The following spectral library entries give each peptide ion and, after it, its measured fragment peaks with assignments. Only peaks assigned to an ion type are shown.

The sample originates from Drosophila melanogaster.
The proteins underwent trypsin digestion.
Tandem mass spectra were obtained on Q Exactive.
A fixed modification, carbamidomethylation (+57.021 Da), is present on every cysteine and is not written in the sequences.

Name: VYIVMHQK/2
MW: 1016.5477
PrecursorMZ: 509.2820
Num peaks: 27
72.081 56 V immonium
84.081 19 K-NH3 immonium
86.097 81 L/I immonium
110.071 16 H immonium
129.102 24 y1-H2O
130.086 7 y1-NH3
136.076 93 Y immonium
147.113 7 y1
235.144 100 a2
249.160 16 int(YI-CO)
257.161 6 y2-H2O
258.145 10 y2-NH3
263.139 55 b2
266.124 11 int(HQ)
275.171 10 y2
277.154 6 int(YI)
368.175 8 int(VMH)
376.224 10 b3
378.215 9 y6++
397.166 8 int(MHQ)
412.230 25 y3
481.258 9 int(IVMH)
543.270 25 y4
642.338 44 y5
738.396 6 y6-NH3
755.423 54 y6
918.486 12 y7
How sure: 99%